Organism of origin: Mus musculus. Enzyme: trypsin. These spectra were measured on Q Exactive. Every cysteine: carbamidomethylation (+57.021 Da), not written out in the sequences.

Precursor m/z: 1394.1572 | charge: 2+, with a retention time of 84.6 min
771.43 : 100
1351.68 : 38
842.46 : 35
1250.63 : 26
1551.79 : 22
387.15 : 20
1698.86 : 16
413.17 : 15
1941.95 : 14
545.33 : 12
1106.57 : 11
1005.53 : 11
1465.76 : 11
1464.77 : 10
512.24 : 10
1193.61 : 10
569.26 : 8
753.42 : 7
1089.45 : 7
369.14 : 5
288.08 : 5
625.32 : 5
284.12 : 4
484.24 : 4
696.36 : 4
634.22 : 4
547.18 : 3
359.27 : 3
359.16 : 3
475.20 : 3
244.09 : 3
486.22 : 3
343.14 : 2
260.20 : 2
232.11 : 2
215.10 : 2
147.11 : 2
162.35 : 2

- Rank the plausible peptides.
  VDGDVCSLNEFSITGSTYAPEGEVLK (very strong)

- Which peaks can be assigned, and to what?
  y7 (771.43) | y13 (1351.68) | y8 (842.46) | y12 (1250.63) | y15 (1551.79) | b4 (387.15) | y16 (1698.86) | internal-PEGE (413.17) | y18 (1941.95) | y5 (545.33) | y10 (1106.57) | y9 (1005.53) | y14 13C (1465.76) | y14 (1464.77) | internal-PEGEV (512.24) | y11 (1193.61) | y7-H2O (753.42) | b10 (1089.45) | b4-H2O (369.14) | internal-DGD (288.08) | internal-PEGEVL (625.32) | internal-PEG (284.12) | y3 (359.27) | a4 (359.16) | internal-CSLN (475.20) | internal-NE (244.09) | b5 (486.22) | y2 (260.20) | b2 (215.10) | y1 (147.11)

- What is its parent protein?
  Sarcoplasmic/endoplasmic reticulum calcium ATPase 1 (Atp2a1, Q8R429), residues 372 to 397.

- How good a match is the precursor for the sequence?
  Compared with the calculated m/z (1394.1551), the error amounts to +1.5 ppm.

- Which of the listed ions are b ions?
  b2, b4, b5 and b10.

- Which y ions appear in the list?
  y1, y2, y3, y5, y7, y8, y9, y10, y11, y12, y13, y14, y15, y16 and y18.